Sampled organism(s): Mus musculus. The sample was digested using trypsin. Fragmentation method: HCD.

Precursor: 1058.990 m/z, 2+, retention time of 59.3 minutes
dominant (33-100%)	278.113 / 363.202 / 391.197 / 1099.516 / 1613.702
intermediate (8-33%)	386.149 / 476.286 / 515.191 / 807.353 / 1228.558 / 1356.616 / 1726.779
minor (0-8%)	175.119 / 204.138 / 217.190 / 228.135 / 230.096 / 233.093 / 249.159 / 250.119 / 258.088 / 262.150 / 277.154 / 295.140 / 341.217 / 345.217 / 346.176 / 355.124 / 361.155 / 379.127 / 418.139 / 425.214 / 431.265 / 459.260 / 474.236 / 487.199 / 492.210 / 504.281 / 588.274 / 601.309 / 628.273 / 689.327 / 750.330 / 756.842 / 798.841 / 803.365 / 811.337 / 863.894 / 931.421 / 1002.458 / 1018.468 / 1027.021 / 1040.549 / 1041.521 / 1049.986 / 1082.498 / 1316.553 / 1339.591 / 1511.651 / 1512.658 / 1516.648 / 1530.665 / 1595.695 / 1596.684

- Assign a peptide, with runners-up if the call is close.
  GGYILPC[Carbamidomethyl]QEPAQNTYYSR
Est. probability: 0.99
Also possible: n/a

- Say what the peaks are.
  y(1) at 175.119; internal-PC[Carbamidomethyl]-CO at 230.096; internal-YI-CO at 249.159; a(3) at 250.119; internal-PC[Carbamidomethyl] at 258.088; y(2) at 262.150; internal-YI at 277.154; b(3) at 278.113; a(4) at 363.202; internal-PC[Carbamidomethyl]Q at 386.149; b(4) at 391.197; internal-C[Carbamidomethyl]QE at 418.139; y(3) at 425.214; a(5) at 476.286; b(5) at 504.281; internal-PC[Carbamidomethyl]QE at 515.191; y(4) at 588.274; y(5) at 689.327; y(13)-NH3 2+ at 798.841; y(6) at 803.365; y(13) 2+ at 807.353; y(14) 2+ at 863.894; y(7) at 931.421; y(8) at 1002.458; b(9) at 1018.468; precursor-H2O 2+ at 1049.986; y(9)-NH3 at 1082.498; y(9) at 1099.516; y(10) at 1228.558; y(11)-NH3 at 1339.591; y(11) at 1356.616; y(12) at 1516.648; y(13)-H2O at 1595.695; y(13)-NH3 at 1596.684; y(13) at 1613.702; y(14) at 1726.779

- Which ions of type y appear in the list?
  y1, y2, y3, y4, y5, y6, y7, y8, y9, y10, y11, y12, y13 and y14.

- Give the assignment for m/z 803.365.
  Peak m/z 803.365 -> y(6): the last 6 residues (NTYYSR), charge 1+.